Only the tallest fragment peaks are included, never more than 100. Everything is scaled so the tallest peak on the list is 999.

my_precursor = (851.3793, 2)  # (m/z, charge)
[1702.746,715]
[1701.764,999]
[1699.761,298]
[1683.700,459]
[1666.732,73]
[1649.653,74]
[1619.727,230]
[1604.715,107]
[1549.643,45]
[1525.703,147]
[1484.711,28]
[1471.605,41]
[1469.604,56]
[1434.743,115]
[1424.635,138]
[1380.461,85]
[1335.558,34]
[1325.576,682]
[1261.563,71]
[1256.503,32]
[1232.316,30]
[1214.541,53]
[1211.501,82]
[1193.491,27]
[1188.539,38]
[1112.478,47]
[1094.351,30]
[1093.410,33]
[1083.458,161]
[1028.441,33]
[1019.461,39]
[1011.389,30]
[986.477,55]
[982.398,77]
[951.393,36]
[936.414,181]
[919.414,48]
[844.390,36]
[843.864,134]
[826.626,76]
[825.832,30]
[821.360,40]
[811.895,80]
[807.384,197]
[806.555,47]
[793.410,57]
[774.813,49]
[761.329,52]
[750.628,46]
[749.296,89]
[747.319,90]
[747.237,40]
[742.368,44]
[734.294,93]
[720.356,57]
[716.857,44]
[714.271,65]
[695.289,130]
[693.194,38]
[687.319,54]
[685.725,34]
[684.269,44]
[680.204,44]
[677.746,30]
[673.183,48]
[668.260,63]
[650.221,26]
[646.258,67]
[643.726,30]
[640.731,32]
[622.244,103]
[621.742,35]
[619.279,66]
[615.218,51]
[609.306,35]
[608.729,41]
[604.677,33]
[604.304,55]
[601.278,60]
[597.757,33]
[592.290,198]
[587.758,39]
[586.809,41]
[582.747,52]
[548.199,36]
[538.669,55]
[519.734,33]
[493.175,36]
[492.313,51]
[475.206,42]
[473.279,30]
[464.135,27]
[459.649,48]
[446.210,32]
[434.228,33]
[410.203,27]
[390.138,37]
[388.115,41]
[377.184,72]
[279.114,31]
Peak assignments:
| m/z | ion |
|---|---|
| 377.184 | b3 |
| 434.228 | y4 |
| 592.290 | y6 |
| 597.757 | y11-NH3^2+ |
| 601.278 | b5-H2O |
| 619.279 | b5 |
| 720.356 | y7 |
| 749.296 | b6-NH3 |
| 807.384 | y8 |
| 919.414 | y9-NH3 |
| 936.414 | y9 |
| 982.398 | b8 |
| 1019.461 | y10-CH4SO |
| 1083.458 | y10 |
| 1093.410 | b9-NH3 |
| 1193.491 | b10-H2O |
| 1211.501 | b10 |
| 1261.563 | y12-CH4SO |
| 1325.576 | y12 |
| 1424.635 | y13 |
Assignment: SW(+3.99)VNQM(+15.99)ESQTGEASK
Certainty: 90%
Could also be: none
Molecular formula: C68H108N20O29S | Theoretical neutral mass: 1700.7312 Da | Precursor mass error: +7.6 ppm | Matched intensity: 26% | Bonds covered: 9 of 14 | From protein: Ras GTPase-activating-like protein IQGAP1 (IQGAP1, P46940) | Protein positions: 1097-1111 | Residues whose order the peaks leave open: S1-W2, N4-Q5, E12-K15

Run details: The biological material was derived from Homo sapiens. Sample details: material: esophageal biopsy. The protease used was trypsin. Tandem mass spectra were obtained on timsTOF Pro 2.